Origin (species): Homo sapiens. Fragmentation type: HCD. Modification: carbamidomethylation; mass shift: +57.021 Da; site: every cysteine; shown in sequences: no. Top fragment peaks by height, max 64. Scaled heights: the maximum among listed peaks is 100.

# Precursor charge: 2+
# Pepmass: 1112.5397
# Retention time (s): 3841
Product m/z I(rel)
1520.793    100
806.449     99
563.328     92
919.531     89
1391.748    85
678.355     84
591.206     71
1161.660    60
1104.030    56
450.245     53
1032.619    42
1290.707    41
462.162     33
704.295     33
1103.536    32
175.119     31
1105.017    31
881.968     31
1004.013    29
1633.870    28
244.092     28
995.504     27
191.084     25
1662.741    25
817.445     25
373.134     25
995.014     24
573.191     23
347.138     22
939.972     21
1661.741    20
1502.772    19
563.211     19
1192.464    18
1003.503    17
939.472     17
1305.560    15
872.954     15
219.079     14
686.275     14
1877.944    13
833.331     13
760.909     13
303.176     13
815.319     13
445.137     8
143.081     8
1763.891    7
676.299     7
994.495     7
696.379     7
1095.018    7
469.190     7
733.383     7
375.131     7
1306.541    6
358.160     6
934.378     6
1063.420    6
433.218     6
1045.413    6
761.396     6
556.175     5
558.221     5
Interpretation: SMQDEIETEEIIKDIFQR
ID confidence: 0.99
Mods: none | Calculated monoisotopic mass: 2223.0729 Da | Share of listed intensity explained: 91% | Bond coverage: 16 of 17 | Species: Homo sapiens | Residues the ladder does not order: S1-M2
Marked peaks: y(1) at 175.119, a(2) at 191.084, b(2) at 219.079, int. QD at 244.092, y(2) at 303.176, b(3) at 347.138, int. DEI at 358.160, int. QDE at 373.134, int. MQD at 375.131, y(3)-NH3 at 433.218, b(4)-NH3 at 445.137, y(3) at 450.245, b(4) at 462.162, a(5) at 563.211, y(4) at 563.328, b(5)-H2O at 573.191, b(5) at 591.206, a(6) at 676.299, y(5) at 678.355, b(6)-H2O at 686.275, y(11)^2 at 696.379, b(6) at 704.295, y(6) at 806.449, b(7)-H2O at 815.319, y(13)^2 at 817.445, b(7) at 833.331, y(14)-H2O^2 at 872.954, y(14)^2 at 881.968, y(7) at 919.531, b(8) at 934.378, y(15)^2 at 939.472, y(15)^2 isotope at 939.972, y(16)-H2O^2 at 994.495, y(16)^2 at 1003.503, y(16)^2 isotope at 1004.013, y(8) at 1032.619, b(9)-H2O at 1045.413, b(9) at 1063.420, precursor-H2O^2 at 1103.536, precursor-NH3^2 at 1104.030, y(9) at 1161.660, b(10) at 1192.464, y(10) at 1290.707, b(11) at 1305.560, y(11) at 1391.748, y(12)-H2O at 1502.772, y(12) at 1520.793, y(13) at 1633.870, b(14) at 1661.741, b(14) isotope at 1662.741, y(15) at 1877.944